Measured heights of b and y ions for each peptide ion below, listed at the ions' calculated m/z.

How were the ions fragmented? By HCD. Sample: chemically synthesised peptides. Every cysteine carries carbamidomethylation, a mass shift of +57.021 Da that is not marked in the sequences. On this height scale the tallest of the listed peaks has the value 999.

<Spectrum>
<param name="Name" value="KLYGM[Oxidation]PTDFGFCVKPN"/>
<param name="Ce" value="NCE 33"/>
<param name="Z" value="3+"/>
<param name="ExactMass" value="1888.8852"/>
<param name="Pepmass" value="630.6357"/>
<mass>133.061 230.114 242.186 305.157 309.157 358.208 382.692 404.207 405.250 411.202 457.277 461.721 462.271 484.737 535.255 563.766 609.307 617.308 637.300 641.300 764.376 807.407 821.397 922.434 968.466 1069.502 1083.493 1126.524 1273.592</mass>
<height>156 999 94 42 239 510 156 62 114 10 312 42 73 31 42 21 281 530 31 21 104 42 177 239 42 31 31 104 21</height>
<assignment>"y1" "y2" "b2" "b5^2" "y5^2" "y3" "y6^2" "b7^2" "b3" "y7^2" "y4" "b8^2" "b4" "y8^2" "b9^2" "b10^2" "b5" "y5" "b11^2" "y11^2" "y6" "b7" "y7" "b8" "y8" "b9" "y9" "b10" "b11"</assignment>
</Spectrum>

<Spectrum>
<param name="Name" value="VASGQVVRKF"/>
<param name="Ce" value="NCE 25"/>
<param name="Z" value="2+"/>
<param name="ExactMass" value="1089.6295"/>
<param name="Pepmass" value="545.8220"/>
<mass>166.086 171.113 258.145 294.181 417.253 443.225 450.282 460.769 463.283 496.288 542.293 549.351 641.362 648.419 776.478 797.463 833.499 920.531 991.568</mass>
<height>130 310 80 50 100 100 140 999 210 539 70 210 70 240 100 160 160 619 130</height>
<assignment>"y1" "b2" "b3" "y2" "y7^2" "b5" "y3" "y8^2" "b9^2" "y9^2" "b6" "y4" "b7" "y5" "y6" "b8" "y7" "y8" "y9"</assignment>
</Spectrum>

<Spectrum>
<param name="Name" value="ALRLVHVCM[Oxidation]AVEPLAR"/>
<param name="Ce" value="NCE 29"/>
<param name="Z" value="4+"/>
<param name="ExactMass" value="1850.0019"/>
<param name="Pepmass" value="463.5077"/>
<mass>175.119 185.128 228.650 246.156 317.185 345.724 359.240 366.197 389.876 395.258 456.293 475.274 531.757 548.791 553.382 581.291 584.310 585.336 593.996 633.844 684.404 690.441 698.365 789.509</mass>
<height>849 20 260 120 20 40 120 90 10 30 999 430 629 639 50 999 829 430 60 140 20 60 70 60</height>
<assignment>"y1" "b2" "y4^2" "y2" "b8^3" "b6^2" "y3" "b9^3" "b10^3" "b7^2" "y4" "b8^2" "y9^2" "b9^2" "b5" "y10^2" "b10^2" "y5" "y15^3" "b11^2" "y6" "b6" "b12^2" "b7"</assignment>
</Spectrum>

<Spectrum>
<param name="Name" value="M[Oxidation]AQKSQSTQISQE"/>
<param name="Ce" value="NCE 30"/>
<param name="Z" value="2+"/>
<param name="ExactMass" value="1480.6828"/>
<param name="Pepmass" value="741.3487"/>
<mass>148.060 219.080 276.119 347.138 363.151 439.705 475.233 476.235 503.735 560.277 562.265 603.793 604.294 667.822 690.324 777.356 878.404 1006.462 1007.464 1119.546 1135.559 1206.578</mass>
<height>145 306 628 370 999 113 81 274 741 451 193 226 226 81 306 193 322 677 274 677 97 193</height>
<assignment>"y1" "b2" "y2" "b3" "y3" "b8^2" "b4" "y4" "b9^2" "b10^2" "b5" "b11^2" "y5" "b12^2" "b6" "b7" "b8" "b9" "y9" "b10" "y10" "b11"</assignment>
</Spectrum>

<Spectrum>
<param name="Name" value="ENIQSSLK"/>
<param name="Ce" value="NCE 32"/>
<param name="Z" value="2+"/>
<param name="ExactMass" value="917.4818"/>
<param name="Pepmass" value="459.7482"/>
<mass>147.113 244.093 260.197 338.205 347.229 357.177 434.261 562.320 675.404 789.446</mass>
<height>320 260 170 50 240 40 999 679 420 100</height>
<assignment>"y1" "b2" "y2" "y6^2" "y3" "b3" "y4" "y5" "y6" "y7"</assignment>
</Spectrum>

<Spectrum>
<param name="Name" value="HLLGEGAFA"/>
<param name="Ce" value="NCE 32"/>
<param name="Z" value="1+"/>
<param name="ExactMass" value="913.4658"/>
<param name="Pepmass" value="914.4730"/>
<mass>237.123 251.150 364.234 421.256 550.298 607.320 664.330 678.357 825.425</mass>
<height>70 999 220 80 230 150 90 410 250</height>
<assignment>"y2" "b2" "b3" "b4" "b5" "b6" "y7" "b7" "b8"</assignment>
</Spectrum>

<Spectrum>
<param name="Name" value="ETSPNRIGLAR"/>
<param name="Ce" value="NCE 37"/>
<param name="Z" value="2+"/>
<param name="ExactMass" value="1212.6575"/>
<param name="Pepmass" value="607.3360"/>
<mass>175.119 231.098 246.156 343.227 359.240 416.262 448.775 492.291 529.346 542.815 685.326 855.432 896.542 968.516 1039.553</mass>
<height>999 100 90 40 40 410 200 140 410 719 100 70 20 120 180</height>
<assignment>"y1" "b2" "y2" "y6^2" "y3" "y4" "y8^2" "y9^2" "y5" "y10^2" "b6" "b8" "y8" "b9" "b10"</assignment>
</Spectrum>

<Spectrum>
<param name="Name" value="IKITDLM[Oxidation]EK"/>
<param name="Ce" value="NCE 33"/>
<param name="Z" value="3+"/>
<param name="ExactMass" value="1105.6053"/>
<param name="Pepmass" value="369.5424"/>
<mass>147.113 242.186 268.641 276.155 286.176 355.270 423.191 456.318 497.268 536.275 571.345 651.302 684.429 752.349 865.434</mass>
<height>529 400 50 350 30 160 999 60 50 370 270 170 20 380 100</height>
<assignment>"y1" "b2" "y4^2" "y2" "b5^2" "b3" "y3" "b4" "y8^2" "y4" "b5" "y5" "b6" "y6" "y7"</assignment>
</Spectrum>

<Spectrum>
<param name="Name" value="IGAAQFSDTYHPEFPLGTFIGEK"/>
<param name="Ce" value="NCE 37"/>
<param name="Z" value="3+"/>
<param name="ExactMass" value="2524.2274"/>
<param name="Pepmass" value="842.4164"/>
<mass>147.113 171.113 242.150 276.155 313.187 333.177 441.246 446.261 481.271 593.329 667.853 694.377 709.323 736.383 864.483 961.535 969.468 1043.002 1108.604 1191.543 1237.646 1334.699 1471.758</mass>
<height>280 999 699 80 160 519 30 280 40 190 30 90 30 60 70 410 90 60 200 30 40 529 30</height>
<assignment>"y1" "b2" "b3" "y2" "b4" "y3" "b5" "y4" "y9^2" "y5" "y12^2" "y6" "b13^2" "y13^2" "y8" "y9" "y17^2" "y18^2" "y10" "b11" "y11" "y12" "y13"</assignment>
</Spectrum>

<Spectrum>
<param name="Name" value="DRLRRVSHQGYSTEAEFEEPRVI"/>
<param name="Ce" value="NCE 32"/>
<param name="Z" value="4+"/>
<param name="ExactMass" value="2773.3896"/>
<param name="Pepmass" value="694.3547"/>
<mass>132.102 242.666 349.214 387.271 402.559 445.243 456.913 484.324 485.924 519.606 562.620 586.299 603.334 613.367 629.314 678.336 684.866 721.351 742.409 764.365 843.427 878.945 889.478 943.467 1018.520 1089.557</mass>
<height>130 50 20 40 20 30 50 999 30 40 450 370 20 360 470 80 30 90 509 50 220 180 410 250 110 80</height>
<assignment>"y1" "y4^2" "b5^2" "y3" "b10^3" "y7^2" "b11^3" "y4" "b12^3" "b13^3" "b14^3" "b15^3" "b10^2" "y5" "b16^3" "b17^3" "b11^2" "b18^3" "y6" "b19^3" "b14^2" "b15^2" "y7" "b16^2" "y8" "y9"</assignment>
</Spectrum>

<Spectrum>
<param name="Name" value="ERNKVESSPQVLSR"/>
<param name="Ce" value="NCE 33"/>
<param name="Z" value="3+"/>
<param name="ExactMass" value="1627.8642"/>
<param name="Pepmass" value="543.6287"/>
<mass>175.119 262.151 286.151 314.182 350.211 375.235 378.704 393.727 400.194 422.220 465.736 474.303 514.262 528.289 578.291 602.362 627.357 627.826 684.367 699.415 756.400 786.447 843.432 873.479 930.464 1002.521</mass>
<height>60 90 20 130 919 250 140 80 40 70 110 430 40 150 80 290 70 30 20 999 90 160 50 240 180 140</height>
<assignment>"y1" "y2" "b2" "b5^2" "y6^2" "y3" "b6^2" "y7^2" "b3" "b7^2" "b8^2" "y4" "b9^2" "b4" "b10^2" "y5" "b5" "b11^2" "b12^2" "y6" "b6" "y7" "b7" "y8" "b8" "y9"</assignment>
</Spectrum>

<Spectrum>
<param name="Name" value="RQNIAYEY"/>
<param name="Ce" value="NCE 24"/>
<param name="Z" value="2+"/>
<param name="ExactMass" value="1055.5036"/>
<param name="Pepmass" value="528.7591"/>
<mass>182.081 256.651 292.169 311.124 373.701 399.210 438.222 474.187 512.294 545.224 583.331 746.394 875.437</mass>
<height>679 30 110 160 80 20 80 90 200 30 759 849 999</height>
<assignment>"y1" "b4^2" "b5^2" "y2" "b6^2" "b3" "b7^2" "y3" "b4" "y4" "b5" "b6" "b7"</assignment>
</Spectrum>

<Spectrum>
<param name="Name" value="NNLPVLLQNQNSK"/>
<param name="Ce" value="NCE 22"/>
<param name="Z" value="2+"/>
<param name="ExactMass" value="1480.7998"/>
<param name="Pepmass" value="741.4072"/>
<mass>229.093 234.145 342.177 348.188 439.230 476.246 538.298 570.822 590.289 627.364 651.382 718.348 764.466 831.432 892.525 944.516 1043.584 1140.637 1253.721</mass>
<height>490 20 639 20 10 20 50 240 70 140 60 140 60 140 30 120 30 999 40</height>
<assignment>"b2" "y2" "b3" "y3" "b4" "y4" "b5" "y10^2" "y5" "y11^2" "b6" "y6" "b7" "y7" "b8" "y8" "y9" "y10" "y11"</assignment>
</Spectrum>